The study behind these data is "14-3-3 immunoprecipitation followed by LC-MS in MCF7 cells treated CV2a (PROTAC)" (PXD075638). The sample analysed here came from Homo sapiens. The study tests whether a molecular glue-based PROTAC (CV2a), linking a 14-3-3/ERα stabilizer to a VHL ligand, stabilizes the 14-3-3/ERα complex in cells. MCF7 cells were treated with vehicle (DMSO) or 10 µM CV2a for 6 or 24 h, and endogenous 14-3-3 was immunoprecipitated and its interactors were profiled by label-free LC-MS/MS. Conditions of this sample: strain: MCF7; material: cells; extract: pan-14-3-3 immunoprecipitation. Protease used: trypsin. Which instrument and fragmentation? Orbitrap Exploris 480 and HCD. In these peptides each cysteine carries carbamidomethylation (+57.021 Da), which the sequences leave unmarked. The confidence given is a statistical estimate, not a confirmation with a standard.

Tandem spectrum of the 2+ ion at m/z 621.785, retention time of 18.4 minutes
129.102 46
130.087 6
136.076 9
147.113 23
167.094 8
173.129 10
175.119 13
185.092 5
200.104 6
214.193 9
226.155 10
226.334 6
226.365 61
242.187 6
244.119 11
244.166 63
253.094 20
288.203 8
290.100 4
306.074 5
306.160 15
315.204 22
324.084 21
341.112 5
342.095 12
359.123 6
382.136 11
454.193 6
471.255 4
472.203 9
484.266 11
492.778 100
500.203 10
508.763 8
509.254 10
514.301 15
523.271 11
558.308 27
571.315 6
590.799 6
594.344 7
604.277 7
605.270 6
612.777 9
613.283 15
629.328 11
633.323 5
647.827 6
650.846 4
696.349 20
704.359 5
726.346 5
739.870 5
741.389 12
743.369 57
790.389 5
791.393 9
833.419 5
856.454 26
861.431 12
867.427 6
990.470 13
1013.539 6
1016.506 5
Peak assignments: 147.113 is y1 +K; 244.166 is y2 +P; 315.204 is y3 +A; 861.431 is y7; 990.470 is y8 +E; 253.094 is b2 +HD; 382.136 is b3 +E; 500.203 is b8++; 129.102 is y1-H2O; 130.087 is y1-NH3; 226.155 is y2-H2O; 612.777 is prec-H2O++
Sequences that fit:
1) HDEWLSCAPK (high, 99%)
Theoretical neutral mass: 1241.5499 Da; Bond coverage: 5 of 9; Organism: Homo sapiens; Measured neutral mass: 1241.555 Da; Stretches of unproven order: H1-D2, W4-C7